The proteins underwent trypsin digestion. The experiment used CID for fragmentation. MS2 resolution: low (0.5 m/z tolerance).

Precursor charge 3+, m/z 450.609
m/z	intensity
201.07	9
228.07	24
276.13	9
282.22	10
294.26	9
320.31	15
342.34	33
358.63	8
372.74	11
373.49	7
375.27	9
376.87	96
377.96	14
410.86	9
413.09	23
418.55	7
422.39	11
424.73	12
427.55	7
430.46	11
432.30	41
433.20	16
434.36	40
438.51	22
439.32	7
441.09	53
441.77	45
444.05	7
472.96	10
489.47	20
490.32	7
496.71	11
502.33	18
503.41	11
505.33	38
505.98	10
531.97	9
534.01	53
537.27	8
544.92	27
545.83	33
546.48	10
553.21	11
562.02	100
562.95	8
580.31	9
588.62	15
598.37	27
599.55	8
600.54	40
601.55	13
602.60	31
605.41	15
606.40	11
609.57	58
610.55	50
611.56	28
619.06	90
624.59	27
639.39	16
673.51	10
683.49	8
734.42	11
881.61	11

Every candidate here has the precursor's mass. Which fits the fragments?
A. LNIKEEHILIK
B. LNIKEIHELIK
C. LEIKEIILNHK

Option: B; peptide: LNIKEIHELIK. Matched b and y ions stand at 13 for A, 16 for B and 4 for C.

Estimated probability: 0.99
Assignments:
502.33 y4
639.39 y5
320.31 y5 2+
376.87 y6 2+
881.61 y7
441.09 y7 2+
505.33 y8 2+
562.02 y9 2+
619.06 y10 2+
228.07 b2
598.37 b5
424.73 b7 2+
489.47 b8 2+
545.83 b9 2+
602.60 b10 2+
599.55 b5 isotope